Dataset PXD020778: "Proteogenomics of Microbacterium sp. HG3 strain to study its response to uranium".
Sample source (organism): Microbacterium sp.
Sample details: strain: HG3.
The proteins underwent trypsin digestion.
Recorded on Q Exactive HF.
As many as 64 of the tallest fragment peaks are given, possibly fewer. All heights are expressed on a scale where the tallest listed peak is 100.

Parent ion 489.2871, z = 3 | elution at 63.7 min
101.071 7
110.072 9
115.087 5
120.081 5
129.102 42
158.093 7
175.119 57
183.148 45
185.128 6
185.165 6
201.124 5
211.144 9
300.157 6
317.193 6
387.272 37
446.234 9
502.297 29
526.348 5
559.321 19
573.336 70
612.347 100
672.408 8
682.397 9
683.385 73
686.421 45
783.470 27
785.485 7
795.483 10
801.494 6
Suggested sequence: GRVLADAPLADLVR
Confidence: almost certain, 99%
Elemental formula: C64H112N20O19
Precursor error: -1.2 ppm
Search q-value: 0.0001
Observed mass: 1464.839 Da
Order not fixed by the main ion series: G1-D6, L12-V13
Ion assignments: 158.093 -> y1-NH3+ | 175.119 -> y1+ | 183.148 -> internal PL-CO | 185.128 -> internal LA | 211.144 -> internal PL | 300.157 -> internal LAD | 387.272 -> y3+ | 502.297 -> y4+ | 573.336 -> y5+ | 612.347 -> b6+ | 683.385 -> b7+ | 686.421 -> y6+ | 783.470 -> y7+